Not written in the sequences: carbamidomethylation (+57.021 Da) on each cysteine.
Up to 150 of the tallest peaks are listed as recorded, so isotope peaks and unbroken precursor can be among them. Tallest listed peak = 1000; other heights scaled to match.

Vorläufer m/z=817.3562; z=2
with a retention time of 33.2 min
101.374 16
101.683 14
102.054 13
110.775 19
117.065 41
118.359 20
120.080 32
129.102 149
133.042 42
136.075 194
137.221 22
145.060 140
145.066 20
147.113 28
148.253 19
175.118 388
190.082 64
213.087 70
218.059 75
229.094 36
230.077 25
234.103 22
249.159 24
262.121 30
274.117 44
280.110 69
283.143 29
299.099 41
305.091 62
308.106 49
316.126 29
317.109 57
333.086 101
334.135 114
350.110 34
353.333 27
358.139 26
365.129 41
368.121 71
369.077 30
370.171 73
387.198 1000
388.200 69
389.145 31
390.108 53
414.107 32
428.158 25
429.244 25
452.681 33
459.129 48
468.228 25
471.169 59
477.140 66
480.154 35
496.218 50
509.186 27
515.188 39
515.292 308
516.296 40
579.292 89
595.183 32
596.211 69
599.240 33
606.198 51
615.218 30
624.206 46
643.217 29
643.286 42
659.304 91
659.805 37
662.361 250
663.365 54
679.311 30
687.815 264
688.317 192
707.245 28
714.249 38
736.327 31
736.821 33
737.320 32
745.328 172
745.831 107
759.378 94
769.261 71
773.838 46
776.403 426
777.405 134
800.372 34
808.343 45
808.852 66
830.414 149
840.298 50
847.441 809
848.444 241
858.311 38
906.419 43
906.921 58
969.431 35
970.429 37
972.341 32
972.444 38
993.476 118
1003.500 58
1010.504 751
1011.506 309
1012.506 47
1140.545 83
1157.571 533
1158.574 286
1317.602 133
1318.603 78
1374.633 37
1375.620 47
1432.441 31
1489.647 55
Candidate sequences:
* SGN[Deamidated]GCFYANFKPDR, probability 0.99
Modified residues: deamidation on N3 | Calculated mass: 1632.6991 Da | Precursor error: -0.8 ppm | Share of listed intensity explained: 83% | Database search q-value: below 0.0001 | Precursor neutral mass: 1632.698 Da | Order not shown by the fragments: P12-D13
Peak labels:
y1 175.118
y3 387.198
y4 515.292
y5 662.361
y6 776.403
y7 847.441
y8 1010.504
y9 1157.571
y9++ 579.292
y10 1317.602
y10++ 659.304
y11 1374.633
y11++ 687.815
y12 1489.647
y12++ 745.328
y13++ 773.838
b2 145.060
b4 317.109
b5 477.140
b6 624.206
b8 858.311
b9 972.341
y3-NH3 370.171
y6-NH3 759.378
y7-NH3 830.414
y8-NH3 993.476
y9-NH3 1140.545
y12-H2O++ 736.327
y12-NH3++ 736.821
b4-H2O 299.099
b5-H2O 459.129
b6-H2O 606.198
b7-H2O 769.261
b8-H2O 840.298
a2 117.065
a6 596.211
parent-H2O++ 808.343
int(PD) 213.087
int(GC) 218.059
int(GN[Deamidated]G) 230.077
int(CF-CO) 280.110
int(CF) 308.106
int(N[Deamidated]GC) 333.086
int(GCF) 365.129
int(GN[Deamidated]GC) 390.108
int(CFY) 471.169
int(N[Deamidated]GCF) 480.154
int(FYAN) 496.218
imm. F 120.080
imm. C(cam) 133.042
imm. Y 136.075
y3 M+1 388.200
y4 M+1 516.296
y10++ M+1 659.805
y5 M+1 663.365
y11++ M+1 688.317
y12-NH3++ M+1 737.320
y12++ M+1 745.831
y6 M+1 777.405
parent-H2O++ M+1 808.852
y7 M+1 848.444
y8 M+1 1011.506
y8 M+2 1012.506
y9 M+1 1158.574
y10 M+1 1318.603

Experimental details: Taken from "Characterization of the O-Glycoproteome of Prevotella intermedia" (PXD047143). Organism: Prevotella intermedia ATCC 25611 = DSM 20706. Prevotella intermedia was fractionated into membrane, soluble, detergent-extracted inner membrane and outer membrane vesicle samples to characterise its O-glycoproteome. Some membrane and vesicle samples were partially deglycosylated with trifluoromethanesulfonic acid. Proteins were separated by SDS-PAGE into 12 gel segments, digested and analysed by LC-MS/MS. Digestion of the proteins employed trypsin. Data acquired on Orbitrap Fusion Lumos.